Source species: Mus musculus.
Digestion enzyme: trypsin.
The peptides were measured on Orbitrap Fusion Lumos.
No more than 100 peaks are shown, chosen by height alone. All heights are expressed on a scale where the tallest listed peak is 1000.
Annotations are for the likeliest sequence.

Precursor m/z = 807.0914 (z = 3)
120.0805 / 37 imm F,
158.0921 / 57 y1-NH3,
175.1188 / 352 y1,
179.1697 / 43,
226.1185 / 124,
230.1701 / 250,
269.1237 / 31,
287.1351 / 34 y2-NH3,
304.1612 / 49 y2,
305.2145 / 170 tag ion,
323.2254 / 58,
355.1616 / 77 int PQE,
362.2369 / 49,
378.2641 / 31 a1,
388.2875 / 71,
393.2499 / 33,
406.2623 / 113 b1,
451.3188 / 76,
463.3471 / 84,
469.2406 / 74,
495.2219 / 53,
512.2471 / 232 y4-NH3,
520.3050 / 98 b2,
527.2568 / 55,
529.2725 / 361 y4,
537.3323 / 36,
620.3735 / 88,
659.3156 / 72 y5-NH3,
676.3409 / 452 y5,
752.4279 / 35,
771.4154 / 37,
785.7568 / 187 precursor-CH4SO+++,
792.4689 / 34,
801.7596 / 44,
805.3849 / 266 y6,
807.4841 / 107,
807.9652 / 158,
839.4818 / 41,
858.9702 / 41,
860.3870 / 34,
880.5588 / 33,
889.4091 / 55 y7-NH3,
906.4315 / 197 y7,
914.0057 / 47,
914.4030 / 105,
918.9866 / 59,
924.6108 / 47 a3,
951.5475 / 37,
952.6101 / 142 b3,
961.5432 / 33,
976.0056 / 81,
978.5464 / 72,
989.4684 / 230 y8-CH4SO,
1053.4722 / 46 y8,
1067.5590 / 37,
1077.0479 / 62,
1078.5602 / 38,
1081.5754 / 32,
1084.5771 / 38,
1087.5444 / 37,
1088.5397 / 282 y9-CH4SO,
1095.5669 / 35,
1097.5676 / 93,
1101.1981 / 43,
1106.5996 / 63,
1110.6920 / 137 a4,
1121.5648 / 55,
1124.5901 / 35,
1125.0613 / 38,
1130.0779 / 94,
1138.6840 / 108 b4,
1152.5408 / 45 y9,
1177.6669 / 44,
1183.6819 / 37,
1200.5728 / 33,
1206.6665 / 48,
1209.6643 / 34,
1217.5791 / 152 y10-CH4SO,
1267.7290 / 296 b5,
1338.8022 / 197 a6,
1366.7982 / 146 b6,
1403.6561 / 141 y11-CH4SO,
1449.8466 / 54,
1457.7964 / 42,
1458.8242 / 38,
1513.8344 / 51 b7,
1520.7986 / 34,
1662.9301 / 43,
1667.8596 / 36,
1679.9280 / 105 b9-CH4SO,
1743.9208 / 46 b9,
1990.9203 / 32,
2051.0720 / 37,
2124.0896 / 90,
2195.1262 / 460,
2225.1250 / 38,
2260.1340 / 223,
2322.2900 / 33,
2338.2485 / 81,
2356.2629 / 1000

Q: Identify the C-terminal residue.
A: Arginine, written R.

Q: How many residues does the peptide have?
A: 14 residues in total.

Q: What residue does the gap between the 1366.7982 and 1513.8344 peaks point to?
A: Peak-to-peak difference 147.0362; matches methionine (M) with oxidation, residue mass 147.0354.

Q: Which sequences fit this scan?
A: (+304.21)-TNK(+304.21)WEVM(+15.99)TEFPQER
Confidence: 99%